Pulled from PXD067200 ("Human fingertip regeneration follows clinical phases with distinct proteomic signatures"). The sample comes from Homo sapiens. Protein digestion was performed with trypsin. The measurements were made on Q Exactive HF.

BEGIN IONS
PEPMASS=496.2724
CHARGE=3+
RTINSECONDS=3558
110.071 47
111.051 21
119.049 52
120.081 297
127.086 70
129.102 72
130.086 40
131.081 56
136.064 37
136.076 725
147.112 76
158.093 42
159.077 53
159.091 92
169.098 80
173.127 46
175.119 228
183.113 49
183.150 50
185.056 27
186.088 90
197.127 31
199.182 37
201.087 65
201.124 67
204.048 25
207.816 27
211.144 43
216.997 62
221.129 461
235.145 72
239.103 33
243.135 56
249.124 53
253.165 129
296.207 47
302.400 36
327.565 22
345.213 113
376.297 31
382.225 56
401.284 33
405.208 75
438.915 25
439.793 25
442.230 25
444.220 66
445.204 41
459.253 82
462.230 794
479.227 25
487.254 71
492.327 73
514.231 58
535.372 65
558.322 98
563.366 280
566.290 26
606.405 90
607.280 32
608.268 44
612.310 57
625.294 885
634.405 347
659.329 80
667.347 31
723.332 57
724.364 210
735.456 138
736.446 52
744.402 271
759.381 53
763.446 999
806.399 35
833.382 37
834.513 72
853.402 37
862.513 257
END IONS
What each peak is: 175.119 (y1 +R), 405.208 (y3 +TE), 462.230 (y4 +G), 625.294 (y5 +Y), 724.364 (y6 +V), 853.402 (y7 +E), 296.207 (b2 +(+26)-LR), 492.327 (b4 +PV), 563.366 (b5 +A), 634.405 (b6 +A), 763.446 (b7 +E), 382.225 (b7^2), 862.513 (b8 +V), 158.093 (y1-NH3), 444.220 (y4-H2O), 445.204 (y4-NH3), 607.280 (y5-H2O), 608.268 (y5-NH3), 535.372 (a5), 606.405 (a6), 834.513 (a8), 131.081 (internal-GT-CO), 159.077 (internal-GT), 197.127 (internal-PV), 201.087 (internal-AE), 136.076 (imm. Y)
Proposed sequence: (+26)-LRPVAAEVYGTER
Probability correct: 0.45